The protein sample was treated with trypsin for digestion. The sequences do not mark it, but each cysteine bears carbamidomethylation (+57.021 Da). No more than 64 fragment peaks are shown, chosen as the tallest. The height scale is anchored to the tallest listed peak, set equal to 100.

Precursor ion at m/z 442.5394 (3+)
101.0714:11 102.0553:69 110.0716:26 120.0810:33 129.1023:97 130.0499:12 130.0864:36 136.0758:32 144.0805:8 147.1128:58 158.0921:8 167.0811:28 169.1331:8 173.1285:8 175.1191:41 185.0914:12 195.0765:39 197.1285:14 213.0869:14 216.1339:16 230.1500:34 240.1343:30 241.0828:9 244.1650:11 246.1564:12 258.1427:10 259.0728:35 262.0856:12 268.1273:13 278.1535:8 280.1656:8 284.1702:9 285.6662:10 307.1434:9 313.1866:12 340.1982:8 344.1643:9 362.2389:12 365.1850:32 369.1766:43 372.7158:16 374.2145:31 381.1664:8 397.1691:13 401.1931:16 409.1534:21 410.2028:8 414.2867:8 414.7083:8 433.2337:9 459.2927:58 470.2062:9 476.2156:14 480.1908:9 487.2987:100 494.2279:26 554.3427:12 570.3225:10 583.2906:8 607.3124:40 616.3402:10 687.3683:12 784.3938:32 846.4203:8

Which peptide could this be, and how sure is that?
#1 M[+15.9949]NFAEEEPSKK - 99%

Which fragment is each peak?
102.0553 imm E | 120.0810 imm F | 129.1023 y1-H2O | 130.0864 y1-NH3 | 147.1128 y1 | 230.1500 y4 2+ | 262.0856 b2 | 285.6662 y5-H2O 2+ | 313.1866 internal PSK | 362.2389 y3 | 409.1534 b3 | 414.7083 y7-H2O 2+ | 459.2927 y4 | 480.1908 b4 | 570.3225 y5-H2O | 846.4203 y7